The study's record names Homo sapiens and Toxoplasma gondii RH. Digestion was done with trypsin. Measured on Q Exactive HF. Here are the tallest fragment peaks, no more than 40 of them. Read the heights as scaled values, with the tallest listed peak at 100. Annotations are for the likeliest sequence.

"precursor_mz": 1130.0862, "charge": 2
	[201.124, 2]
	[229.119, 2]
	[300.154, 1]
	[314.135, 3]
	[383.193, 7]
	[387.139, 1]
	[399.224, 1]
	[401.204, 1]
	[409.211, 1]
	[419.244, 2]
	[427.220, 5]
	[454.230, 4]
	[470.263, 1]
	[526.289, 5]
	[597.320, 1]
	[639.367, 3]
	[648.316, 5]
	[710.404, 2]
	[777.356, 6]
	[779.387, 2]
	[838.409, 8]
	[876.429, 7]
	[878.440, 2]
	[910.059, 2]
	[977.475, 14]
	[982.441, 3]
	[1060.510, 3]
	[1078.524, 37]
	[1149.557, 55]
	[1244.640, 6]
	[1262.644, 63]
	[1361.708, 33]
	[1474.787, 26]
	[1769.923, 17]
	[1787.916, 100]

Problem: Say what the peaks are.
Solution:
419.24,y3 +MLR
648.32,y5 +ND
777.36,y6 +E
876.43,y7 +V
977.48,y8 +T
1078.52,y9 +T
1149.56,y10 +A
1262.64,y11 +L
1361.71,y12 +V
1474.79,y13 +L
1787.92,y16 +PTD
229.12,b2 +DL
300.15,b3 +A
401.20,b4 +T
1060.51,y9-H2O
1244.64,y11-H2O
1769.92,y16-H2O
383.19,b4-H2O
454.23,b5-H2O
201.12,a2
314.14,internal-PTD
427.22,internal-PTDL
526.29,internal-PTDLV

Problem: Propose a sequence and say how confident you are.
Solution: DLATAPTDLVLATTVENDMLR
Conf.: 99%

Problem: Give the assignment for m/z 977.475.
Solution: At m/z 977.475: y8, corresponding to the last 8 residues (TVENDMLR), charge 1+.

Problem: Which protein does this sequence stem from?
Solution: ER membrane protein complex subunit 1 (BN1205_043540, B9QF45, Toxoplasma gondii), residues 426 to 446.

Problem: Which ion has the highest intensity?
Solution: At m/z 1787.916 the ion is y16, which denotes the last 16 residues (PTDLVLATTVENDMLR), charge 1+.

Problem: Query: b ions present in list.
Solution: b2, b3 and b4.